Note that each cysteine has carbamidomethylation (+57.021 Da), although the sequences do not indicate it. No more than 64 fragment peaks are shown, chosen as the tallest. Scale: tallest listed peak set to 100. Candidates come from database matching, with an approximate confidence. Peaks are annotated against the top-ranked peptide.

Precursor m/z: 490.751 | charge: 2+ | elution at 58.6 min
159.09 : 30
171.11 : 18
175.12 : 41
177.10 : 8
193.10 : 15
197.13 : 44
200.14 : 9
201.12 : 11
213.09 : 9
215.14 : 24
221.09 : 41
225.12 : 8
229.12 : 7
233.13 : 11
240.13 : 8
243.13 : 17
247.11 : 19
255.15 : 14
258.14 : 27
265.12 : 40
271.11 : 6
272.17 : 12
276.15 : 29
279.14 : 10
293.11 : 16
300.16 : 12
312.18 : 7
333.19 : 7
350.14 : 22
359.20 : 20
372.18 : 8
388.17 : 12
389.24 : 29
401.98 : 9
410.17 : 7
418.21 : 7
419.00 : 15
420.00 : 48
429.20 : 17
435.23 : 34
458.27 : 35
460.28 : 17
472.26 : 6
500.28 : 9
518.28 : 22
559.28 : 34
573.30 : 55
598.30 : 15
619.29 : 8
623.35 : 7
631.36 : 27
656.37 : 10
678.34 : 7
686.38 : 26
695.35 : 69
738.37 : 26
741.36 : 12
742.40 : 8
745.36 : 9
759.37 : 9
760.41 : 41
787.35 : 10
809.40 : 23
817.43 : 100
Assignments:
* 193.10 = a2
* 221.09 = b2
* 258.14 = y2-H2O
* 276.15 = y2
* 300.16 = int(GEI)
* 350.14 = b3
* 372.18 = int(EIE)
* 389.24 = y3
* 429.20 = int(GEIE)
* 500.28 = y4-H2O
* 518.28 = y4
* 631.36 = y5
* 742.40 = y6-H2O
* 760.41 = y6
* 817.43 = y7
Candidates, best first:
* YGEIEIEK [almost certain, 99%]
Formula: C44H69N9O16 | Monoisotopic mass: 979.4862 Da | Explained intensity: 31% | Bonds covered: 6 of 7 | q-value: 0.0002 | Protein match: NADPH-dependent 7-cyano-7-deazaguanine reductase (queF, O67073) | Taxon: Aquifex aeolicus | Measured neutral mass: 979.487 Da | Order not shown by the fragments: E7-K8

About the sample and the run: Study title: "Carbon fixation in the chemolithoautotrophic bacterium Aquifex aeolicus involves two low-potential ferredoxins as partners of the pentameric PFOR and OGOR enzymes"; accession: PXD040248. Sample organism: Aquifex aeolicus. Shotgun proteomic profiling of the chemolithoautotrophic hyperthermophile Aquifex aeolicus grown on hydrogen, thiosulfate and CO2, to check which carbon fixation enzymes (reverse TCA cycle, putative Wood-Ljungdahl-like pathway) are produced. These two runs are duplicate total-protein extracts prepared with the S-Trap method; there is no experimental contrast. Experimental condition: strain: VF5; material: cells; medium: SME mineral medium with thiosulfate under H2/CO2; time: late exponential phase; extract: total protein extract (5% SDS), S-Trap digestion. Digestion protease: trypsin. Setup: Q Exactive, HCD.